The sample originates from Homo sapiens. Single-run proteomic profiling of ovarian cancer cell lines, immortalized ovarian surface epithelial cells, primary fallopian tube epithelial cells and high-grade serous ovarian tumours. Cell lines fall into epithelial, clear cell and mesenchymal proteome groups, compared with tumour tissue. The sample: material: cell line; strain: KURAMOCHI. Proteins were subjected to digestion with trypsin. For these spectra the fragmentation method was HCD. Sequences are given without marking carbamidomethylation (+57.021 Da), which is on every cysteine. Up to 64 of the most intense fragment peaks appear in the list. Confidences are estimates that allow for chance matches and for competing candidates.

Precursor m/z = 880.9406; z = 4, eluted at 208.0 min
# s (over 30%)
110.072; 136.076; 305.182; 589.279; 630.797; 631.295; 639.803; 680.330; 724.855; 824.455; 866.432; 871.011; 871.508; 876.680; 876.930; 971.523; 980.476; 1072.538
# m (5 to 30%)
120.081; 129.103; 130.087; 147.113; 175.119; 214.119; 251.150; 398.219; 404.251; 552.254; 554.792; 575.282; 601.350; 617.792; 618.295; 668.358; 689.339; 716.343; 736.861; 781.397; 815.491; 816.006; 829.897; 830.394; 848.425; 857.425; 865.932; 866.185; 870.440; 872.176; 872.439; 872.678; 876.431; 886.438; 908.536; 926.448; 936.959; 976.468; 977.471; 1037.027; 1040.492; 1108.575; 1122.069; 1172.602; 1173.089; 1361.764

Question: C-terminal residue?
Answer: K (lysine).

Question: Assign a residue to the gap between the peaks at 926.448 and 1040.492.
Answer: For a gap of 114.044, the match is asparagine (N), with residue mass 114.043.

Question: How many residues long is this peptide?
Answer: Length: 32 residues.

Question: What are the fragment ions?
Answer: 110.072 = Imm-H, 120.081 = Imm-F, 129.103 = y1-H2O, 130.087 = y1-NH3, 136.076 = Imm-Y, 147.113 = y1, 214.119 = b2, 305.182 = y3, 404.251 = y4, 552.254 = b5, 554.792 = y10²⁺, 589.279 = b10²⁺, 630.797 = b11-H2O²⁺, 631.295 = b11-NH3²⁺, 639.803 = b11²⁺, 668.358 = y6, 680.330 = b12-H2O²⁺, 689.339 = b12²⁺, 716.343 = b13-NH3²⁺, 724.855 = b13²⁺, 736.861 = y13²⁺, 781.397 = b14²⁺, 824.455 = y8, 829.897 = y15²⁺, 830.394 = y15²⁺ M+1, 866.432 = b16-H2O²⁺, 876.431 = prec-H2O⁴⁺, 876.680 = prec-NH3⁴⁺, 876.930 = prec-NH3⁴⁺ M+1, 886.438 = y16²⁺, 926.448 = b8, 936.959 = y17²⁺, 971.523 = y9, 980.476 = y18²⁺, 1037.027 = y19²⁺, 1040.492 = b9, 1072.538 = y20²⁺, 1108.575 = y10, 1122.069 = y21²⁺, 1172.602 = y22²⁺

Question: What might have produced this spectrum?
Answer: [Carbamyl]-GLSNHFQVNHTVALSTIGESNYHFGVTYVGTK
ID confidence: very high, 99%
Runners-up: nothing close

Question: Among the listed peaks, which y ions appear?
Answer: y1, y3, y4, y6, y8, y9, y10, y13, y15, y16, y17, y18, y19, y20, y21 and y22.

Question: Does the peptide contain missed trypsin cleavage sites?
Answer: No missed cleavages.

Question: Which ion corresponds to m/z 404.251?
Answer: At m/z 404.251: y4, corresponding to the last 4 residues (VGTK), charge 1+.